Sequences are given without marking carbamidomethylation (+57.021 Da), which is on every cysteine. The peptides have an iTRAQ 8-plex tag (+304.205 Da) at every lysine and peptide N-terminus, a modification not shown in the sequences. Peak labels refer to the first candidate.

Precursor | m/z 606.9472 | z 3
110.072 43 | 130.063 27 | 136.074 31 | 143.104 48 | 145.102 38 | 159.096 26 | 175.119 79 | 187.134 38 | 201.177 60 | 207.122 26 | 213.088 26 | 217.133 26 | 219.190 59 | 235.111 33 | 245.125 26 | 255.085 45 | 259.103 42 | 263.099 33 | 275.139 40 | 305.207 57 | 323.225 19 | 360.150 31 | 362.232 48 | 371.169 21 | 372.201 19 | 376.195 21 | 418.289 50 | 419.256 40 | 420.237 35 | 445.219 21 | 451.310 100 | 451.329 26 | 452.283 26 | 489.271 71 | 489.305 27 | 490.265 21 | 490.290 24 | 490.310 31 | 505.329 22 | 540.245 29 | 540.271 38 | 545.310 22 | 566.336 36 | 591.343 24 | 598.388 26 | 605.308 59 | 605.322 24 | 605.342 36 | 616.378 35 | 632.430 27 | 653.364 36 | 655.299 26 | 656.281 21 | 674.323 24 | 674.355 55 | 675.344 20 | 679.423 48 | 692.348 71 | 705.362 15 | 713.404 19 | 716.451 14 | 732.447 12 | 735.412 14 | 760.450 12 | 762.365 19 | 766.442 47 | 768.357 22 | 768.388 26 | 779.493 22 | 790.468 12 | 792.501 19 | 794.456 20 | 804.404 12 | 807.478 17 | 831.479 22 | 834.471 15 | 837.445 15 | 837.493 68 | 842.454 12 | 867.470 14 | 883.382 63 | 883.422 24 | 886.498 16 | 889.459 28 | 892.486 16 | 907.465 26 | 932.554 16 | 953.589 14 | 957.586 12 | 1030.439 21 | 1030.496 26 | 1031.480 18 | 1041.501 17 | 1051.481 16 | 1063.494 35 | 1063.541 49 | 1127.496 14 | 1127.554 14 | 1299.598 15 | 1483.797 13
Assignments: 175.119 = y1 | 362.232 = b1 | 419.256 = b2 | 490.290 = b3 | 605.322 = b4 | 655.299 = y5 | 656.281 = y11-H2O(2+) | 692.348 = b5 | 768.357 = y6 | 883.382 = y7 | 1051.481 = b8 | 1127.496 = y9
Peptide: GGADSPFDLDSMFR
Probability: 90%
Modifications: only the fixed ones; Molecular formula: C72[13C]7H119N20[15N]O26S; Error: -20.0 ppm; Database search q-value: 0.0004; Neutral mass: 1817.820 Da; Residues the ladder does not order: P6-F7, D10-F13

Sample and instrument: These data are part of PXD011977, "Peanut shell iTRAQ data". The sample was prepared from Arachis hypogaea. Conditions of this sample: run type: fraction series; material: shell; extract: high-pH reversed-phase peptide fraction; itraq channels: mixed treatment conditions. Enzyme used for proteolysis: trypsin. Acquired on TripleTOF 5600.